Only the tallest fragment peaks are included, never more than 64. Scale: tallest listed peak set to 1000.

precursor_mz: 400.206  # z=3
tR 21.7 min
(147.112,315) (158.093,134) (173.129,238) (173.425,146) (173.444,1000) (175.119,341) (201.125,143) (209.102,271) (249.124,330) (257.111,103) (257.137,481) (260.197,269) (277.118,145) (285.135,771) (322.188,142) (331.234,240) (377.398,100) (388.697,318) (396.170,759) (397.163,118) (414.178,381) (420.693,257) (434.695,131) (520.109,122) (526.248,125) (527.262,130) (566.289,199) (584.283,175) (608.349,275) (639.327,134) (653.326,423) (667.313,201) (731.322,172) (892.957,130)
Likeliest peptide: HFEIGM[Oxidation]HALK
Probability correct: 99%
Mods: oxidation on M6 | Formula: C54H83N15O14S | Intensity explained: 54% | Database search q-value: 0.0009 | Neutral mass: 1197.596 Da | Order not shown by the fragments: H1-F2
Fragment ions:
(147.112,315)[y1] (158.093,134)[?] (173.129,238)[?] (173.425,146)[?] (173.444,1000)[?] (175.119,341)[?] (201.125,143)[?] (209.102,271)[HA internal] (249.124,330)[FE-CO internal] (257.111,103)[?] (257.137,481)[a2] (260.197,269)[y2] (277.118,145)[FE internal] (285.135,771)[b2] (322.188,142)[HAL internal] (331.234,240)[y3] (377.398,100)[?] (388.697,318)[?] (396.170,759)[b3-H2O] (397.163,118)[?] (414.178,381)[b3] (420.693,257)[?] (434.695,131)[b7(2+)] (520.109,122)[?] (526.248,125)[?] (527.262,130)[b4] (566.289,199)[?] (584.283,175)[b5] (608.349,275)[y6-CH4SO] (639.327,134)[?] (653.326,423)[?] (667.313,201)[?] (731.322,172)[b6] (892.957,130)[?]

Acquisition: Sample species: Clostridioides difficile 630. Bait RNAs coupled to adaptor-biotin streptavidin Dynabeads M-270; lysate applied, washed, eluted with LDS sample buffer; LC-MS/MS on Orbitrap Fusion. Recorded for this sample: strain: 630; material: cell lysate; extract: RNA-bait pull-down eluate (streptavidin beads). Peptides were generated by digestion with trypsin. Fragmentation was carried out by HCD, with Orbitrap Fusion as the instrument.